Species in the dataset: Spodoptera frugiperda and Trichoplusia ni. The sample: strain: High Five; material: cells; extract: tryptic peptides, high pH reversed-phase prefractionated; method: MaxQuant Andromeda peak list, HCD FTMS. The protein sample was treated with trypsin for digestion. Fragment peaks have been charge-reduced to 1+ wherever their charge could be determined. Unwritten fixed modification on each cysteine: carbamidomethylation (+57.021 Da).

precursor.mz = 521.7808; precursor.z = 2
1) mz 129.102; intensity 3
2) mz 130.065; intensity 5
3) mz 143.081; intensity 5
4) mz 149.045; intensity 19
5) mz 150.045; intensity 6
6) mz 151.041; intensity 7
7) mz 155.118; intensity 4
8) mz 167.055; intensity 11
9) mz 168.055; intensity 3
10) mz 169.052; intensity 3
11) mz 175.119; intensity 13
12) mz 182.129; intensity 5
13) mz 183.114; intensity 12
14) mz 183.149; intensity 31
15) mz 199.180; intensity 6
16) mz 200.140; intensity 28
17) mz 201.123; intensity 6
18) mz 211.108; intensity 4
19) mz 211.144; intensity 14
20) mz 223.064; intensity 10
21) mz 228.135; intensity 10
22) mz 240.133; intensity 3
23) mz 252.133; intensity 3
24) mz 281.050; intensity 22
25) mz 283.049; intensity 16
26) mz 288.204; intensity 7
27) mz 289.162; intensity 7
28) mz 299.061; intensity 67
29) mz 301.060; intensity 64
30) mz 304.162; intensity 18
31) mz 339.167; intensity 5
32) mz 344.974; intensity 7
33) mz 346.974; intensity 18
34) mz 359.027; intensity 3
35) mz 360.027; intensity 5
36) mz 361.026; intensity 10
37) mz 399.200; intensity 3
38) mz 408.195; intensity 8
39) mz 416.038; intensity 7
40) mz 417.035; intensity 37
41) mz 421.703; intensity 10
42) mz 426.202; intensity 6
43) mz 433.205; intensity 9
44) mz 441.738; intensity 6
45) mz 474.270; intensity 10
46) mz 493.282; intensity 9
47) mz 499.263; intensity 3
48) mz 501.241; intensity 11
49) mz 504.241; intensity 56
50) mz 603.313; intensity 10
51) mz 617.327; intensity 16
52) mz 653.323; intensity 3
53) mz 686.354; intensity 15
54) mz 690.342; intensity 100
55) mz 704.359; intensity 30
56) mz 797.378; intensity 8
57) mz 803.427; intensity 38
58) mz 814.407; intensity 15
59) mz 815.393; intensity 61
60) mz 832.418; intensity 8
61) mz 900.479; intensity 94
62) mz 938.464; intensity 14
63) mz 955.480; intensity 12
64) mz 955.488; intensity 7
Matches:
1. AAPLSEGELR - 99%
Mods: none; Monoisotopic mass: 1041.5455 Da; Share of listed intensity explained: 27%; Bond coverage: 7 of 9; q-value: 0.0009; Order not shown by the fragments: G7-E8
Annotation:
143.081  b2
175.119  y1
240.133  b3
288.204  y2
441.738  y8-H2O++
474.270  y4
603.313  y5
690.342  y6
803.427  y7
900.479  y8